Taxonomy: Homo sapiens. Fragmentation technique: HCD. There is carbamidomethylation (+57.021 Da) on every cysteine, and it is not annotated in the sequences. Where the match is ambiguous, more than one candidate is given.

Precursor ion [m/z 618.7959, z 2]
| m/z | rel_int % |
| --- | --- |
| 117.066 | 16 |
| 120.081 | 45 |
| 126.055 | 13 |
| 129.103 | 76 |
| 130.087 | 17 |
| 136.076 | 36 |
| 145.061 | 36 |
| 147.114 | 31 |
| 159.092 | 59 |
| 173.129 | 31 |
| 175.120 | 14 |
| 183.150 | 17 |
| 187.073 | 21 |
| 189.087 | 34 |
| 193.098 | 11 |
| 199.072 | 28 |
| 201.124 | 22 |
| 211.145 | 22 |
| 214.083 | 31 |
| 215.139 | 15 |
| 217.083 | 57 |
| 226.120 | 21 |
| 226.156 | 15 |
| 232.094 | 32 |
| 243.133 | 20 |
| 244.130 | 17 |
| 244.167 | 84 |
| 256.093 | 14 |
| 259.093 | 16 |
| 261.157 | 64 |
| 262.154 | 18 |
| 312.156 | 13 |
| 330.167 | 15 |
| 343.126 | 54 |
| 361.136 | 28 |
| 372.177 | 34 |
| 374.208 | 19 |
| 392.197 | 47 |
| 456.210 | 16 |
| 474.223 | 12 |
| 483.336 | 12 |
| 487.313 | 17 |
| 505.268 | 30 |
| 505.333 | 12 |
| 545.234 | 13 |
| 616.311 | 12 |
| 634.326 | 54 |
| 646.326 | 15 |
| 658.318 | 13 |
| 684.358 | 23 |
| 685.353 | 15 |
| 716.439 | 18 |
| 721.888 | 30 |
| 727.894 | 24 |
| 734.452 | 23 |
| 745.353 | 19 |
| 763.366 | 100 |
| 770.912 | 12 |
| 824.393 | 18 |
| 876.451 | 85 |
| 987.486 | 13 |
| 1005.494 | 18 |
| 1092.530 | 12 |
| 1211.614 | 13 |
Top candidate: SGSELEELMNK
Confidence: 99%
PTMs: none; Intensity explained: 58%; Bonds covered: 8 of 10; Taxon: Homo sapiens; Neutral mass: 1235.577 Da
Assigned peaks:
a2: 117.066
y1-H2O: 129.103
y1-NH3: 130.087
b2: 145.061
y1: 147.114
SE-CO internal: 189.087
SE-H2O internal: 199.072
b3-H2O: 214.083
EL-CO internal: 215.139
SE internal: 217.083
b3: 232.094
EL internal: 243.133
y2-NH3: 244.130
EE internal: 259.093
y2: 261.157
SEL-H2O internal: 312.156
SEL internal: 330.167
b4-H2O: 343.126
b4: 361.136
ELE internal: 372.177
y3: 392.197
b5-H2O: 456.210
b5: 474.223
y5-H2O: 616.311
y5: 634.326
y6-H2O: 745.353
y6: 763.366
y7: 876.451
y8-H2O: 987.486
y8: 1005.494
y9: 1092.530